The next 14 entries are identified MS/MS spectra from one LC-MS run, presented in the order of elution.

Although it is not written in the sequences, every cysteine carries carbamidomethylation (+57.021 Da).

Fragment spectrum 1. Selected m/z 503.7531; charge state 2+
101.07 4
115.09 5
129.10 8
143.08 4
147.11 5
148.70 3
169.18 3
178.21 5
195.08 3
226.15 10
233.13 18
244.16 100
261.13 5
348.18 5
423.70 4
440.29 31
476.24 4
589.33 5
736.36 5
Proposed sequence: AAQM(+15.99)LQSNK (prob. 99%)
Marked peaks: {"y1": 147.11, "y3": 348.18, "y4": 476.24, "y5": 589.33, "y6": 736.36, "b2": 143.08, "y1-H2O": 129.10, "y7-H2O²⁺": 423.70, "a2": 115.09, "immonium Q": 101.07}

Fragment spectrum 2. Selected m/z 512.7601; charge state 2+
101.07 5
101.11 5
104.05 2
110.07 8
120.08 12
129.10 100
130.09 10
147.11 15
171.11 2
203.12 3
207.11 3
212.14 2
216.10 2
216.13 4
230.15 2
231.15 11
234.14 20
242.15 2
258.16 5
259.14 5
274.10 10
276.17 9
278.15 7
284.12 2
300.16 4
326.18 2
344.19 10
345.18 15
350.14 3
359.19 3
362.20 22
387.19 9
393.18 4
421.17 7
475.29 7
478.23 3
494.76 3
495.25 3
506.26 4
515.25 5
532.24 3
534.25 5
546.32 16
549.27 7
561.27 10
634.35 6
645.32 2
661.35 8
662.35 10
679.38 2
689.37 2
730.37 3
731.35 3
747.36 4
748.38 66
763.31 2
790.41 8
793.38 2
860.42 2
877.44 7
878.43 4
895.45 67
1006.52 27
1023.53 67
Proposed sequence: FSTKPADMK (prob. 90%)
Marked peaks: {"y1": 147.11, "y2": 278.15, "y3": 393.18, "y5": 561.27, "y6": 689.37, "y7": 790.41, "y8": 877.44, "b7": 747.36, "y1-H2O": 129.10, "y1-NH3": 130.09, "y8-NH3": 860.42, "a2": 207.11, "immonium K": 101.11, "immonium M": 104.05, "immonium F": 120.08}

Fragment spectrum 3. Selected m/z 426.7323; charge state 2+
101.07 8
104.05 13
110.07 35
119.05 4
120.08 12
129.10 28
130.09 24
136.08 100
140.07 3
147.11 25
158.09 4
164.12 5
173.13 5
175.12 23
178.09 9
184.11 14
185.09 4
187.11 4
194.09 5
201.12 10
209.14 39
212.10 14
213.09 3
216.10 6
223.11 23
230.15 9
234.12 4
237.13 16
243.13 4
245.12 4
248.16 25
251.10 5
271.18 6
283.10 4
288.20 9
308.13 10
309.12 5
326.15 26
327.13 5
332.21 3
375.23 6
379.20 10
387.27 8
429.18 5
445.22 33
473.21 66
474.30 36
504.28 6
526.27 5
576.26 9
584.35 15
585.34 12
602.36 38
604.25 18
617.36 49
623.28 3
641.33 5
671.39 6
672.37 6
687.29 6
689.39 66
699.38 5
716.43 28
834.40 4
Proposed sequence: YSQSVIR (prob. 99%)
Marked peaks: {"y1": 175.12, "y2": 288.20, "y3": 387.27, "y4": 474.30, "y5": 602.36, "y6": 689.39, "b2": 251.10, "y1-NH3": 158.09, "y2-NH3": 271.18, "y5-H2O": 584.35, "y5-NH3": 585.34, "y6-H2O": 671.39, "y6-NH3": 672.37, "a2": 223.11, "immonium Q": 101.07, "immonium Y": 136.08}

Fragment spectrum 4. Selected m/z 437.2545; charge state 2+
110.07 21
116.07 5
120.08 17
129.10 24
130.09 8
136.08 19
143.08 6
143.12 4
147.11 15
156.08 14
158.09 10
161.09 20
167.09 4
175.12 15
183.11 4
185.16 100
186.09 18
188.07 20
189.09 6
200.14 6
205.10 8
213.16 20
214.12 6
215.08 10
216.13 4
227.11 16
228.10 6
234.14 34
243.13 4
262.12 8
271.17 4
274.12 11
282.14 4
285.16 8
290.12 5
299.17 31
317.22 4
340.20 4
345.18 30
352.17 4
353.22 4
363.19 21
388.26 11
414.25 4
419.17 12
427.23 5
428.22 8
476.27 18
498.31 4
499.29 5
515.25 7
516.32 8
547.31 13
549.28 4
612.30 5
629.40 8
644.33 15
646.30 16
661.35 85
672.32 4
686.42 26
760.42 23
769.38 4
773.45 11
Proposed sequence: LVNAIESK (prob. 99%)
Marked peaks: {"y1": 147.11, "y2": 234.14, "y3": 363.19, "y4": 476.27, "y5": 547.31, "y6": 661.35, "y7": 760.42, "b2": 213.16, "y1-H2O": 129.10, "y1-NH3": 130.09, "y2-H2O": 216.13, "y3-H2O": 345.18, "y6-NH3": 644.33, "a2": 185.16, "NA-CO internal": 158.09, "NA internal": 186.09, "VN internal": 214.12, "IE internal": 243.13, "VNA internal": 285.16, "NAI internal": 299.17, "NAIE internal": 428.22}

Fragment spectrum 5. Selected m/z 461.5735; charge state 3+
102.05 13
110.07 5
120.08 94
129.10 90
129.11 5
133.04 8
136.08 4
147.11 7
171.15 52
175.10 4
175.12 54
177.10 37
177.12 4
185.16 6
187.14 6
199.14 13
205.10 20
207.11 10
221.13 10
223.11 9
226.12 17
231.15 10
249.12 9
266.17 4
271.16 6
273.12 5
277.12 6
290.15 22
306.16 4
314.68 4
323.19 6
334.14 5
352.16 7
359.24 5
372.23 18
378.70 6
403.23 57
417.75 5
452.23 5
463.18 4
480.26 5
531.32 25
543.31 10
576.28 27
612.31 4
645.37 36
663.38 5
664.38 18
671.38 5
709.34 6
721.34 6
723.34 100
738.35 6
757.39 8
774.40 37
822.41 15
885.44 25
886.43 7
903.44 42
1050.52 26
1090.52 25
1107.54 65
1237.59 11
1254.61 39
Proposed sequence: KFGFEENKIDR (prob. 99%)
Marked peaks: {"y1": 175.12, "y2": 290.15, "y3": 403.23, "y4": 531.32, "y4²⁺": 266.17, "y5": 645.37, "y5²⁺": 323.19, "y6": 774.40, "y7": 903.44, "y7²⁺": 452.23, "y8": 1050.52, "y9": 1107.54, "y10": 1254.61, "b4": 480.26, "b6": 738.35, "y2-NH3": 273.12, "y5-NH3²⁺": 314.68, "y6-NH3": 757.39, "y6-H2O²⁺": 378.70, "y7-H2O": 885.44, "y7-NH3": 886.43, "y9-NH3": 1090.52, "y10-NH3": 1237.59, "FG-CO internal": 177.10, "FG internal": 205.10, "FE-CO internal": 249.12, "FE internal": 277.12, "GFE internal": 334.14, "FGF internal": 352.16, "GFEE internal": 463.18, "immonium E": 102.05, "immonium F": 120.08, "immonium R": 129.11}

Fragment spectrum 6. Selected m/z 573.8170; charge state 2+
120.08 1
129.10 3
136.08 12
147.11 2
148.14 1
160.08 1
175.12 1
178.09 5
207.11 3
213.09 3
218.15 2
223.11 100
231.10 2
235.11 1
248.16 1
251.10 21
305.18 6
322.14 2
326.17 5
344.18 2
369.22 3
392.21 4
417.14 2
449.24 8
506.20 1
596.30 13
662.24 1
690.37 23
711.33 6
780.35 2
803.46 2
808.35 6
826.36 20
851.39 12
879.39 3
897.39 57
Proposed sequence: ETLLPSHPPR (prob. 90%)
Marked peaks: {"y1": 175.12, "y3": 369.22, "y6": 690.37, "b2": 231.10, "b3": 344.18, "b2-H2O": 213.09, "b3-H2O": 326.17}

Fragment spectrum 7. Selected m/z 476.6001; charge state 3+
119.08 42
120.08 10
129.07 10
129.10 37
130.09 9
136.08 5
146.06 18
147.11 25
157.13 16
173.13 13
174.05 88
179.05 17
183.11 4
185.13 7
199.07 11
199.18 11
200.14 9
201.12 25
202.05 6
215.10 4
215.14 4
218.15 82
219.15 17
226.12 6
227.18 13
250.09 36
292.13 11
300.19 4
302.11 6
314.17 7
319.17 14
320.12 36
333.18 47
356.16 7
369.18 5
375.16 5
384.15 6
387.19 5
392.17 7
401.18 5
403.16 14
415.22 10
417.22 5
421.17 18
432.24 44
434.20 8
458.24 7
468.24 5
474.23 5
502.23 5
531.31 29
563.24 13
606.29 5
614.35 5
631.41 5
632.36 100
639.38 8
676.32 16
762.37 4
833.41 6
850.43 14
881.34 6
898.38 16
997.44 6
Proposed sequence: ATKPQILLEDGSR (prob. 90%); or LSLQDVPELVDAK at M+1 (prob. 5%)
Another sequence also explains some of the peaks.
Marked peaks, taking the likeliest candidate: {"y3": 319.17, "y4": 434.20, "y5": 563.24, "y6": 676.32, "b6": 639.38}

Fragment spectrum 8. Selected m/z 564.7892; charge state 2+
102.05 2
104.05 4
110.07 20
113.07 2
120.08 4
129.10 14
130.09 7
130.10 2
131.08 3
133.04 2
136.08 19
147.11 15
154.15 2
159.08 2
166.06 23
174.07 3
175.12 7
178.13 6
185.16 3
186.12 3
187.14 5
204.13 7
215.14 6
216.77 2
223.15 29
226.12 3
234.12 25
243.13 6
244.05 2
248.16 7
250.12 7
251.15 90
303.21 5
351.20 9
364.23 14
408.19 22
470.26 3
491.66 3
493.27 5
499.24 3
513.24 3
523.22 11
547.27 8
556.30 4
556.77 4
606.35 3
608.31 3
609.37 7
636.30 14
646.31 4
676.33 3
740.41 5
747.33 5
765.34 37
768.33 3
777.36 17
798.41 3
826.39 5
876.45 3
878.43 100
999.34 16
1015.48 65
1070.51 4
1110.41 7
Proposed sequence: LHLELDCTK (prob. 99%)
Marked peaks: {"y1": 147.11, "y2": 248.16, "y3": 408.19, "y4": 523.22, "y5": 636.30, "y6": 765.34, "y7": 878.43, "y8": 1015.48, "b2": 251.15, "b3": 364.23, "b4": 493.27, "y1-H2O": 129.10, "y1-NH3": 130.09, "y6-H2O": 747.33, "y8-H2O²⁺": 499.24, "a2": 223.15, "LE-CO internal": 215.14, "LE internal": 243.13, "immonium E": 102.05, "immonium H": 110.07, "immonium C(cam)": 133.04}

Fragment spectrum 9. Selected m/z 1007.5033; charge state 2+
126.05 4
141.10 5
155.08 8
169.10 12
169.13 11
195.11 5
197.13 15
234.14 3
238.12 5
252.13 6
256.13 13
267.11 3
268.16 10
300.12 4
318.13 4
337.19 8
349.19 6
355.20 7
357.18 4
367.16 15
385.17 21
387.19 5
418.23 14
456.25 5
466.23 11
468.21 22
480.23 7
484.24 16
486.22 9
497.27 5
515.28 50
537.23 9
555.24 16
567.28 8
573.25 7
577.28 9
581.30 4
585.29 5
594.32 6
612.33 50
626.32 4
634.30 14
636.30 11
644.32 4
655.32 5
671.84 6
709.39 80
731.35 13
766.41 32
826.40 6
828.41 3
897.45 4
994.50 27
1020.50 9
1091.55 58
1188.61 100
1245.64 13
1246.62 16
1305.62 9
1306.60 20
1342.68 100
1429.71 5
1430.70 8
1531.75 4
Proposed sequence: VPASETSPGPPPMGPPPPSSK (prob. 99%)
Marked peaks: {"y2": 234.14, "y4": 418.23, "y5": 515.28, "y6": 612.33, "y7": 709.39, "y8": 766.41, "y9": 897.45, "y10": 994.50, "y11": 1091.55, "y12": 1188.61, "y13": 1245.64, "y14": 1342.68, "y14²⁺": 671.84, "y15": 1429.71, "b2": 197.13, "b3": 268.16, "b4": 355.20, "b5": 484.24, "b6": 585.29, "b9": 826.40, "b11": 1020.50, "b14": 1305.62, "y5-H2O": 497.27, "y6-H2O": 594.32, "b4-H2O": 337.19, "b5-H2O": 466.23, "b6-H2O": 567.28, "a2": 169.13, "a5": 456.25, "PA-CO internal": 141.10, "PG internal": 155.08, "PA internal": 169.10, "PP internal": 195.11, "PAS-H2O internal": 238.12, "PGP internal": 252.13, "PAS internal": 256.13, "SET-H2O internal": 300.12, "SET internal": 318.13, "PGPP internal": 349.19, "PASE internal": 385.17, "PPPMG internal": 480.23, "PASET internal": 486.22, "PASETS internal": 573.25, "PGPPPM internal": 577.28}

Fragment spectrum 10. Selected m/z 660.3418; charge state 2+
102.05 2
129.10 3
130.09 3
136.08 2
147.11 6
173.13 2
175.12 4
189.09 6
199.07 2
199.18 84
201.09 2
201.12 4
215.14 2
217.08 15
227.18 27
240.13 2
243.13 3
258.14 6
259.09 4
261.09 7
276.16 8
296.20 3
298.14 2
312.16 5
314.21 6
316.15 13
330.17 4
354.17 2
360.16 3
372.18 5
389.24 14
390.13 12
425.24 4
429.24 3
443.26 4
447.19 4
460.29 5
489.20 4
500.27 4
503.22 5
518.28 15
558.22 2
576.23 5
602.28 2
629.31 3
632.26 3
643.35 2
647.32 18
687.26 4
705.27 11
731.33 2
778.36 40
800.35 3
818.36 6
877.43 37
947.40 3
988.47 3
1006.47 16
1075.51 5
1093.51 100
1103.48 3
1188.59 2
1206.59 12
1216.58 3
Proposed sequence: LLSEVMEELEK (prob. 99%)
Marked peaks: {"y1": 147.11, "y2": 276.16, "y3": 389.24, "y4": 518.28, "y5": 647.32, "y6": 778.36, "y7": 877.43, "y8": 1006.47, "y9": 1093.51, "y10": 1206.59, "b2": 227.18, "b3": 314.21, "y1-H2O": 129.10, "y1-NH3": 130.09, "y2-H2O": 258.14, "y4-H2O": 500.27, "y5-H2O": 629.31, "y8-H2O": 988.47, "y10-H2O": 1188.59, "b3-H2O": 296.20, "b4-H2O": 425.24, "a2": 199.18, "LS-CO internal": 173.13, "SE-CO internal": 189.09, "SE-H2O internal": 199.07, "LS internal": 201.12, "EL-CO internal": 215.14, "SE internal": 217.08, "EL internal": 243.13, "EE internal": 259.09, "ME internal": 261.09, "SEV-H2O internal": 298.14, "SEV internal": 316.15, "EEL-H2O internal": 354.17, "EVM internal": 360.16, "EEL internal": 372.18, "MEE internal": 390.13, "LSEV internal": 429.24, "SEVM internal": 447.19, "EVME internal": 489.20, "MEEL internal": 503.22, "immonium E": 102.05}

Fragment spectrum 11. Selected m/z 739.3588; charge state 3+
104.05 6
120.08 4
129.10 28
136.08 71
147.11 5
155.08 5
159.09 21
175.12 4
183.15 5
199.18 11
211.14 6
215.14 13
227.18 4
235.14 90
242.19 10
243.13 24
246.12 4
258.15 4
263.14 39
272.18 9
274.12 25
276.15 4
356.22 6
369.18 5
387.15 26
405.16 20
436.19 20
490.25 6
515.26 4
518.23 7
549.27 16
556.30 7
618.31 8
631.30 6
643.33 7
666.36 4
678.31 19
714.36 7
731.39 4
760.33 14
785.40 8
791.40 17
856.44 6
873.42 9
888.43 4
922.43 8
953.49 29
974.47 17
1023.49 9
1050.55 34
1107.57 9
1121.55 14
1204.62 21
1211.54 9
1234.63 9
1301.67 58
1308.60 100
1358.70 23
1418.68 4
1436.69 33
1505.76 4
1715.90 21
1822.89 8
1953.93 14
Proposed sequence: YVMSWIKPGMTMIEICEK (prob. 99%)
Marked peaks: {"y1": 147.11, "y2": 276.15, "y3": 436.19, "y4": 549.27, "y5": 678.31, "y6": 791.40, "y7": 922.43, "y8": 1023.49, "y10": 1211.54, "y11": 1308.60, "y12": 1436.69, "y15": 1822.89, "y16": 1953.93, "b2": 263.14, "y1-H2O": 129.10, "y2-H2O": 258.15, "y12-H2O": 1418.68, "a2": 235.14, "PG internal": 155.08, "IE-CO internal": 215.14, "IK internal": 242.19, "IE internal": 243.13, "SW-CO internal": 246.12, "SW internal": 274.12, "IEI internal": 356.22, "MSW-H2O internal": 387.15, "MSW internal": 405.16, "PGMTMI internal": 631.30, "immonium M": 104.05, "immonium Y": 136.08, "immonium W": 159.09}

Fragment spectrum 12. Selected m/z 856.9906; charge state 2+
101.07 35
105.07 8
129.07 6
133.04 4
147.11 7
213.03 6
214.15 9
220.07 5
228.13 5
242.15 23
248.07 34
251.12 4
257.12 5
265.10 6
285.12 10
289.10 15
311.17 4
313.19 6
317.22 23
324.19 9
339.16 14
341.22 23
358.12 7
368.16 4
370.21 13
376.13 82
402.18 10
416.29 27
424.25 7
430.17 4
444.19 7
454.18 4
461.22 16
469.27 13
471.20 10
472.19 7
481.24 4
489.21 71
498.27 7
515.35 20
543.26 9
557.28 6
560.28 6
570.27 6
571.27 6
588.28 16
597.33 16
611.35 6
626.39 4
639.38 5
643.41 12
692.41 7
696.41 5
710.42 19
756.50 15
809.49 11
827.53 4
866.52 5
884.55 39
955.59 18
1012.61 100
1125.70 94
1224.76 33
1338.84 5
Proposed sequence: SCQLVLGAGALQVVGLK (prob. 99%)
Marked peaks: {"y1": 147.11, "y3": 317.22, "y4": 416.29, "y5": 515.35, "y6": 643.41, "y7": 756.50, "y8": 827.53, "y9": 884.55, "y10": 955.59, "y11": 1012.61, "y12": 1125.70, "y13": 1224.76, "b2": 248.07, "b3": 376.13, "b4": 489.21, "b5": 588.28, "y6-NH3": 626.39, "b3-H2O": 358.12, "b4-H2O": 471.20, "b5-H2O": 570.27, "a2": 220.07, "a4": 461.22, "a5": 560.28, "GA internal": 129.07, "QL-CO internal": 214.15, "QV internal": 228.13, "QL internal": 242.15, "GAGA internal": 257.12, "CQ internal": 289.10, "ALQ internal": 313.19, "QLV internal": 341.22, "GALQ internal": 370.21, "immonium Q": 101.07, "immonium C(cam)": 133.04}

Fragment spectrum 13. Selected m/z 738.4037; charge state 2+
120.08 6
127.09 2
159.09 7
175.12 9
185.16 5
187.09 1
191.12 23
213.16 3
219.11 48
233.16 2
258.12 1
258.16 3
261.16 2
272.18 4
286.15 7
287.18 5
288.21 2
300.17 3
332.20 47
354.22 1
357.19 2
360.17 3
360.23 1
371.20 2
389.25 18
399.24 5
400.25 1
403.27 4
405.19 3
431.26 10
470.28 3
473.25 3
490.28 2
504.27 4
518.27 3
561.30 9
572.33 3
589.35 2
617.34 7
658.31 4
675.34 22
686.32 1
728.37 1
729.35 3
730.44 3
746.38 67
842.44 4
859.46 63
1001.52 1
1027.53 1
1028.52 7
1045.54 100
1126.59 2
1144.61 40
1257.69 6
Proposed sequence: AFIVWLANGDTLR (prob. 99%)
Marked peaks: {"y1": 175.12, "y2": 288.21, "y3": 389.25, "y5": 561.30, "y6": 675.34, "y7": 746.38, "y8": 859.46, "y9": 1045.54, "y10": 1144.61, "y11": 1257.69, "b2": 219.11, "b3": 332.20, "b4": 431.26, "b5": 617.34, "y6-NH3": 658.31, "y7-H2O": 728.37, "y7-NH3": 729.35, "y8-NH3": 842.44, "y9-H2O": 1027.53, "y9-NH3": 1028.52, "y10-H2O": 1126.59, "a2": 191.12, "a4": 403.27, "a5": 589.35, "IV-CO internal": 185.16, "IV internal": 213.16, "FI-CO internal": 233.16, "VW-CO internal": 258.16, "FI internal": 261.16, "WL-CO internal": 272.18, "VW internal": 286.15, "WL internal": 300.17, "FIV internal": 360.23, "IVW internal": 399.24, "VWLA internal": 470.28, "immonium F": 120.08, "immonium W": 159.09}

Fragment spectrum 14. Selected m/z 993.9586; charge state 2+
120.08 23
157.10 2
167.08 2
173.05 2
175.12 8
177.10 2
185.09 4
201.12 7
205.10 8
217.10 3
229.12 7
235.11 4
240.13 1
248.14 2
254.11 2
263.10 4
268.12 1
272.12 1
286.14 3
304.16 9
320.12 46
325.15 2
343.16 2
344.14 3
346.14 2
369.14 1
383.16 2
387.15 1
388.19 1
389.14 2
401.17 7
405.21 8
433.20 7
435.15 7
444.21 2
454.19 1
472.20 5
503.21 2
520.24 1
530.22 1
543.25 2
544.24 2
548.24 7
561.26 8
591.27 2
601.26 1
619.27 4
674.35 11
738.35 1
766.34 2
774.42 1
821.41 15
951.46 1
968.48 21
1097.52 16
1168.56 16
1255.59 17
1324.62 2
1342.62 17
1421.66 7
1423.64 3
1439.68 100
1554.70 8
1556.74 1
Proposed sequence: FGDLDPSSAEFFLQEER (prob. 99%)
Marked peaks: {"y1": 175.12, "y2": 304.16, "y4": 561.26, "y5": 674.35, "y6": 821.41, "y7": 968.48, "y8": 1097.52, "y9": 1168.56, "y10": 1255.59, "y11": 1342.62, "y12": 1439.68, "b2": 205.10, "b3": 320.12, "b4": 433.20, "b5": 548.24, "b14": 1554.70, "y4-H2O": 543.25, "y4-NH3": 544.24, "y7-NH3": 951.46, "y11-H2O": 1324.62, "y12-H2O": 1421.66, "b5-H2O": 530.22, "a2": 177.10, "a4": 405.21, "a5": 520.24, "PS-CO internal": 157.10, "PS-H2O internal": 167.08, "GD internal": 173.05, "PS internal": 185.09, "DL-CO internal": 201.12, "DL internal": 229.12, "PSS-H2O internal": 254.11, "PSS internal": 272.12, "GDL internal": 286.14, "PSSA internal": 343.16, "DLD internal": 344.14, "QEE-H2O internal": 369.14, "QEE internal": 387.15, "GDLD internal": 401.17, "PSSAE internal": 472.20, "PSSAEF internal": 619.27, "immonium F": 120.08}

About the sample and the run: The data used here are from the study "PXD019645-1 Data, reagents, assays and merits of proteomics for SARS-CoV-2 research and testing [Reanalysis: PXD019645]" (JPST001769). Proteins were digested with trypsin. Instrument: Orbitrap Fusion Lumos.